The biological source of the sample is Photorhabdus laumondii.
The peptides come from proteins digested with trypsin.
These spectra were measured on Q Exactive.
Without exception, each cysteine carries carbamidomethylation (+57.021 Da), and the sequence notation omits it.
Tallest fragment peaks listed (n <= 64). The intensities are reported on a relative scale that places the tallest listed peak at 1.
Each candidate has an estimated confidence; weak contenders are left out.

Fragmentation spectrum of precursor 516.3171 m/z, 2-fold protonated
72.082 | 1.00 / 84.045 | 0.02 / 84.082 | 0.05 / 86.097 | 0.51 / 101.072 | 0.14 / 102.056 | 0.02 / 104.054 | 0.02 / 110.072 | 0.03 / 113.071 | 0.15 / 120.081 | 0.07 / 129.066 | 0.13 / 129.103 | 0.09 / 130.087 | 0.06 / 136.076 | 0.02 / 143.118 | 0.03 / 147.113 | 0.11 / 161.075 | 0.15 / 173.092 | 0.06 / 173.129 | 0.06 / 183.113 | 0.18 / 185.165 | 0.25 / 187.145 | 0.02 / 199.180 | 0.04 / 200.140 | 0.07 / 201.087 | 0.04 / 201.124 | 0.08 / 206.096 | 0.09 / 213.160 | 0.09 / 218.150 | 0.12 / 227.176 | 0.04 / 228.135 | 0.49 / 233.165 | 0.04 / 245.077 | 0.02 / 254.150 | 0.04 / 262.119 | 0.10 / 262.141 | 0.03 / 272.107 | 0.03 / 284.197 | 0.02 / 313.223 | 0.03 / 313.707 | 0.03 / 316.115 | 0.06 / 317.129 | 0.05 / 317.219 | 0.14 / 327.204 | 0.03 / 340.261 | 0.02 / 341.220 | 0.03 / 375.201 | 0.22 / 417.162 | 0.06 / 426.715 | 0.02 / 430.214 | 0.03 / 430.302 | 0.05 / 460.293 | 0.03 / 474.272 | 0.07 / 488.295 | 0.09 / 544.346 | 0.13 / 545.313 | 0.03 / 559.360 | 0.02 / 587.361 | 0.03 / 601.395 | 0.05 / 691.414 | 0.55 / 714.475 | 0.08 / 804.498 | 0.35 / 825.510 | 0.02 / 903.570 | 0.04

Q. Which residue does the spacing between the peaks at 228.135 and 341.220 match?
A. Between the peaks lies a gap of 113.085, matching leucine or isoleucine (L/I), for which the residue mass is 113.084.

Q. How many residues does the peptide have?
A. It contains 10 residues.

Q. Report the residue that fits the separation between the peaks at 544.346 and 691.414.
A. Difference 147.068, in line with phenylalanine (F) (residue mass 147.068).

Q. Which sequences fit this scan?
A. GAVIFNIVAK (90%)

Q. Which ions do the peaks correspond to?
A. 147.113 -> y(1), 218.150 -> y(2), 317.219 -> y(3), 430.302 -> y(4), 544.346 -> y(5), 691.414 -> y(6), 804.498 -> y(7), 903.570 -> y(8), 129.066 -> b(2), 228.135 -> b(3), 341.220 -> b(4), 129.103 -> y(1)-H2O, 130.087 -> y(1)-NH3, 201.124 -> y(2)-NH3, 101.072 -> a(2), 200.140 -> a(3), 313.223 -> a(4), 185.165 -> internal VI-CO, 213.160 -> internal VI, 262.119 -> internal FN, 284.197 -> internal AVI, 327.204 -> internal NIV, 375.201 -> internal IFN, 474.272 -> internal VIFN, 488.295 -> internal IFNI, 72.082 -> imm(V), 84.082 -> imm(K-NH3), 86.097 -> imm(L/I), 120.081 -> imm(F)